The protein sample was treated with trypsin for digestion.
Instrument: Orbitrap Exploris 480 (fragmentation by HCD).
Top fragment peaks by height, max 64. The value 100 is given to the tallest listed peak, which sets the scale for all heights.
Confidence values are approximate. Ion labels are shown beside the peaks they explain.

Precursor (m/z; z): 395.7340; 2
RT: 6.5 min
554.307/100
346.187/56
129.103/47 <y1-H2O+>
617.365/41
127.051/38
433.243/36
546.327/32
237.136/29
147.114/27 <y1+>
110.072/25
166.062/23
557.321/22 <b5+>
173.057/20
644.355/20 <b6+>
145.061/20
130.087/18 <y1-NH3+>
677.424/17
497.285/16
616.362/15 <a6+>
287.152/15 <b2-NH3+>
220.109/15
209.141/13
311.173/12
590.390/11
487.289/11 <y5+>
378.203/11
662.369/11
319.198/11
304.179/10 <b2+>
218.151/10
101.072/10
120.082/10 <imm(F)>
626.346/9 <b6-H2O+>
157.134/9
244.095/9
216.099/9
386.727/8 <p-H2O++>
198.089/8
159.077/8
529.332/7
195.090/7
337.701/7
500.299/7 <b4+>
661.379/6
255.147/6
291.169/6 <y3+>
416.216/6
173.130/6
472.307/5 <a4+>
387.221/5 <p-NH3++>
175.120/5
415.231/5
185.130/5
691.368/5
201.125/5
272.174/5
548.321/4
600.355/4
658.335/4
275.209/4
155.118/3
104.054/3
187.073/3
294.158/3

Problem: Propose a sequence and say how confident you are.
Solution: FRPVGSK
Posterior probability: 0.85
Lower-ranked matches: n/a
Probably mixed in: GDALNTAK, charge 2, m/z 395.21; its peaks: b2+ 173.057, y2+ 218.151, b3+ 244.095, y3+ 319.198, y4+ 433.243, y5+ 546.327, y6+ 617.365